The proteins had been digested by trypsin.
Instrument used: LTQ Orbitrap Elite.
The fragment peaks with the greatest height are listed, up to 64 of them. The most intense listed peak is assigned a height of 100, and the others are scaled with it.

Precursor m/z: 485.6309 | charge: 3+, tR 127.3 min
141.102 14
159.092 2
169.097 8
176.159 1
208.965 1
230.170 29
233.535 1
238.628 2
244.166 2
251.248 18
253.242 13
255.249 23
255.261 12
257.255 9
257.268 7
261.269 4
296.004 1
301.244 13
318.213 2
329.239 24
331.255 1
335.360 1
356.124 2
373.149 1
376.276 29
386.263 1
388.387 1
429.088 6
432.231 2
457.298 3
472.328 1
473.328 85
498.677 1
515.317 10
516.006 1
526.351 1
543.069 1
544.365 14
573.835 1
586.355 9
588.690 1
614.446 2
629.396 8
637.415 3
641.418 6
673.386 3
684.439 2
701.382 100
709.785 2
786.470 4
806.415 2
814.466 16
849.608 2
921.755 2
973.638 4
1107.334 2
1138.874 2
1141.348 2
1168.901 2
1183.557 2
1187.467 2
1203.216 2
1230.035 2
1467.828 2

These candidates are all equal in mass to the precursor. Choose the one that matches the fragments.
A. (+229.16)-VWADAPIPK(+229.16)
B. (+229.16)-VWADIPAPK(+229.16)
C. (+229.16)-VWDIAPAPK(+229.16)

B. In terms of matched b and y ions, the counts are 6 for A, 9 for B and 7 for C.

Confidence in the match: confident, 99%
Marked peaks:
141.10  int(PA-CO)
159.09  imm W
169.10  int(PA)
230.17  tag ion
301.24  a1
329.24  b1
373.15  int(WAD)
376.28  y1
473.33  y2
515.32  b2
544.37  y3
586.36  b3
641.42  y4
673.39  a4
701.38  b4
786.47  a5
814.47  b5